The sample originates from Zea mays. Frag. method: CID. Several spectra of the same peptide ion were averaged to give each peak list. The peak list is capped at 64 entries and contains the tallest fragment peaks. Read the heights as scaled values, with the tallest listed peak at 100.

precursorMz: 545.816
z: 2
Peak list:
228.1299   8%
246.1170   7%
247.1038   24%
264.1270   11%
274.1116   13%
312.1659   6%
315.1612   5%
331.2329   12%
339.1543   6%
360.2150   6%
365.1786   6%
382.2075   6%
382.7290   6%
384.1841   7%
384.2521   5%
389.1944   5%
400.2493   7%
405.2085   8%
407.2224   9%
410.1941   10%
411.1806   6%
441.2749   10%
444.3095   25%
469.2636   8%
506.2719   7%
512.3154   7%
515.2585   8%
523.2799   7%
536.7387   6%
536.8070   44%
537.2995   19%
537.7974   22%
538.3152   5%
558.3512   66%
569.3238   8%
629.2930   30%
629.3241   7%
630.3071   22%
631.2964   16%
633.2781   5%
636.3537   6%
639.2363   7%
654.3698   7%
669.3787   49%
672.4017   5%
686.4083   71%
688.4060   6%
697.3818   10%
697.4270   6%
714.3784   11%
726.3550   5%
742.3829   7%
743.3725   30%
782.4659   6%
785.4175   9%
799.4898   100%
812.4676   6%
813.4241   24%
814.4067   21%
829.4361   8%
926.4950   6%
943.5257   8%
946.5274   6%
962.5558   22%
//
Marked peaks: {"799.4898": "y7", "686.4083": "y6", "558.3512": "y5", "669.3787": "y6-NH3", "536.8070": "parent-H2O++", "629.2930": "b5-H2O", "743.3725": "b6-NH3", "444.3095": "y4", "813.4241": "b7-H2O", "962.5558": "y8", "537.7974": "parent-NH3++ isotope", "630.3071": "b5-H2O isotope", "814.4067": "b7-NH3", "537.2995": "parent-NH3++", "274.1116": "b2-H2O", "331.2329": "y3", "264.1270": "a2", "228.1299": "int(NL)", "405.2085": "b3", "515.2585": "b4-H2O", "469.2636": "int(LQNL)", "400.2493": "y7++", "742.3829": "b6-H2O", "782.4659": "y7-NH3", "926.4950": "b8-H2O"}
Sequence: QYLQNLALK - high, 99%
PTMs: none | Chemical formula: C50H83N13O14 | Monoisotopic mass: 1089.6182 Da | Share of listed intensity explained: 68% | Order not fixed by the main ion series: A7-K9